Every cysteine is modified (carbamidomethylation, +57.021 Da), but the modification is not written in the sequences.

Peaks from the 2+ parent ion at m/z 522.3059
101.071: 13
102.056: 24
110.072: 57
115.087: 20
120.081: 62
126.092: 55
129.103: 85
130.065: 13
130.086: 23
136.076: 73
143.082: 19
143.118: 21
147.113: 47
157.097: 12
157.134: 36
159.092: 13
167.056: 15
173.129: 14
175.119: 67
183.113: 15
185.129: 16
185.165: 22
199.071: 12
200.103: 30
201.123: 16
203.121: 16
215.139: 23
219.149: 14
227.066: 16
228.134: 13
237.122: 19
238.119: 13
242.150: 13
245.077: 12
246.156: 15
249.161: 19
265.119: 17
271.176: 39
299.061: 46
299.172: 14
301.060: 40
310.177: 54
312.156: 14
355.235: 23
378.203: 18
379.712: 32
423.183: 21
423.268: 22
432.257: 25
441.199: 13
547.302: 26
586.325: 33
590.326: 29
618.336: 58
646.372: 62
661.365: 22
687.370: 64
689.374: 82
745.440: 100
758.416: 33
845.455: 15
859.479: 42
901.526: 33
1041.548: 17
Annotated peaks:
101.071  imm(Q)
115.087  a2
143.082  b2
175.119  y1
200.103  b3
228.134  internal AGV
271.176  y2-17
299.172  b4
355.235  internal GVVV
547.302  y4
646.372  y5
745.440  y6
901.526  y8
Interpretation: AAGVVVQMIR
Assignment confidence: almost certain, 99%
PTMs: none | Chemical formula: C45H82N14O12S | Mass error: +1.4 ppm | Share of listed intensity explained: 24% | Bond coverage: 6 of 9 | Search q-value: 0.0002 | Precursor neutral mass: 1042.597 Da | Residues whose order the peaks leave open: Q7-I9

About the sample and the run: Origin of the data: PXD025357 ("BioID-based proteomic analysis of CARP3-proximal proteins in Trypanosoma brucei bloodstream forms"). The sample is from Trypanosoma brucei. Recorded for this sample: material: cells; time: bloodstream form. Digest: trypsin. Spectra were acquired on Q Exactive. Processing: isotope clusters collapsed and converted to charge 1; other peaks left as measured.